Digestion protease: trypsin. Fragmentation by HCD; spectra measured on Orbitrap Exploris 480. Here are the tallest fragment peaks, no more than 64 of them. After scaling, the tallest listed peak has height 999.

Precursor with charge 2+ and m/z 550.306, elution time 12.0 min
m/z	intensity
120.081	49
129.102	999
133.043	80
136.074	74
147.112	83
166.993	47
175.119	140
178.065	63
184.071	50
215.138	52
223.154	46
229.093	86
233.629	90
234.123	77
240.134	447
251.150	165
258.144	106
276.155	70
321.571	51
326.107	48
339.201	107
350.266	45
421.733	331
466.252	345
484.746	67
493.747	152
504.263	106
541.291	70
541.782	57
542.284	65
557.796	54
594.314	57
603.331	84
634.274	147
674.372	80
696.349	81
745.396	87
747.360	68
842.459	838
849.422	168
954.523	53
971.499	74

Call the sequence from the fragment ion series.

At charge 2+, a precursor m/z of 550.306 gives a neutral mass of 1098.597 Da.

y series, read from the C-terminus, beginning at water plus a proton (19.018):
y1 147.112: +128.094 = K
y2 276.155: +129.043 = E
y4 504.263: +228.108 = a gap that may be D + L/I, or E + V, or M + P (this step gives no order)
y5 603.331: +99.068 = V
y6 674.372: +71.041 = A
y7 745.396: +71.024 = A
y8 842.459: +97.063 = P
y9 971.499: +129.040 = E
How far from the last y ion to MH+? 128.11 = K

Together the steps give KEPAAV[gap 228.108]EK, with each open stretch written as its mass.

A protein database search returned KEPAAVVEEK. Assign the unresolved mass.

228.108 = VE (calculated 228.111)
Peptide mass: 1098.592 Da (calculated).

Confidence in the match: 99%
Interpreted peaks:
y_1-18: 129.102
y_1: 147.112
b_2-18: 240.134
b_2: 258.144
y_2: 276.155
b_7-18^2: 339.201
y_8^2: 421.733
y_4: 504.263
precursor-18^2: 541.291
precursor-17^2: 541.782
precursor-17^2 iso1: 542.284
y_5: 603.331
y_6: 674.372
y_7: 745.396
y_8: 842.459
y_9: 971.499